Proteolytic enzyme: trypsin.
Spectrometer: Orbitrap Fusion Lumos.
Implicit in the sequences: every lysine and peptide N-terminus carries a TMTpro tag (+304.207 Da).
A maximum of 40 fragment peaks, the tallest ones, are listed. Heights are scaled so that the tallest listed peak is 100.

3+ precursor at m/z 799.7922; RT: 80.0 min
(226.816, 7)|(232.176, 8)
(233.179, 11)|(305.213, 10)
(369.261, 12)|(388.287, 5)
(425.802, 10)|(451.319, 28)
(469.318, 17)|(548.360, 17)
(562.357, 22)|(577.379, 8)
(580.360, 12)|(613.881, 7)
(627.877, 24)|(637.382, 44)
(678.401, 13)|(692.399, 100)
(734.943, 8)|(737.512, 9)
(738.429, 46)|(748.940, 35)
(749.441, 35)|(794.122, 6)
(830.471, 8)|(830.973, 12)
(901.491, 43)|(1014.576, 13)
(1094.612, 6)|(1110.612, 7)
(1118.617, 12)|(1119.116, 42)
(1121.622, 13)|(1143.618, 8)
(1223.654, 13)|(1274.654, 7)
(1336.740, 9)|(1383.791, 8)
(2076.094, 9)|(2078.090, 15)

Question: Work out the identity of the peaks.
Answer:
451.319	y1
580.360	y2
637.382	y3
738.429	y4
901.491	y5
1014.576	y6
1143.618	y7
1274.654	y8
737.512	b1
369.261	b1++
425.802	b2++
469.318	b3++
562.357	b4++
627.877	b5++
1383.791	b6
692.399	b6++
748.940	b7++
830.471	b8++
794.122	p-NH3+++
305.213	whole tag
749.441	b7++ M+1
830.973	b8++ M+1

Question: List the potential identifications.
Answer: KISWMEIYTGEK
How sure: almost certain

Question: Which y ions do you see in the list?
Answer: y1, y2, y3, y4, y5, y6, y7 and y8.

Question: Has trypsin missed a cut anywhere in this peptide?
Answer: 1 missed: after K1.

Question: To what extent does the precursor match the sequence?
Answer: Calculated m/z: 799.7938; error: -2.0 ppm.

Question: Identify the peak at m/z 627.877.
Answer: m/z 627.877 is assigned as b5++, that is, the first 5 residues (KISWM), charge 2+.